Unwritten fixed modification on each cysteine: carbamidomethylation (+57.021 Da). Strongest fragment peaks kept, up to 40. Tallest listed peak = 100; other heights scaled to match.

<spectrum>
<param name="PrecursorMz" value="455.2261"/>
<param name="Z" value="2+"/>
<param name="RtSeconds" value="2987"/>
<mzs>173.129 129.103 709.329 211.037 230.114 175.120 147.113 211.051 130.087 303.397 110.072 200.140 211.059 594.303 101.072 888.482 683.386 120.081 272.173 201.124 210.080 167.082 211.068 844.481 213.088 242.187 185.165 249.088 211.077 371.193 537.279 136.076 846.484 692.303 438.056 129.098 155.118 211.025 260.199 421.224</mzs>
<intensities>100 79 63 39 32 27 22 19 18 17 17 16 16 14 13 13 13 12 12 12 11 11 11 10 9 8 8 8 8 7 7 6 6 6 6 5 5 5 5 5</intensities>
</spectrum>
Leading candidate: TVDGSFQR (prob. 98%)
Cleavages seen: 4 of 7
Measured neutral mass: 908.438 Da
Order not shown by the fragments: T1-V2, S5-Q7
Matched peaks:
* 175.120 = y(1)
* 537.279 = y(4)
* 594.303 = y(5)
* 709.329 = y(6)
* 201.124 = b(2)
* 692.303 = y(6)-NH3
* 173.129 = a(2)
* 101.072 = immonium Q
* 120.081 = immonium F

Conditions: The sample was obtained from Drosophila melanogaster. Digestion of the proteins employed trypsin. Note that fragmentation was by HCD.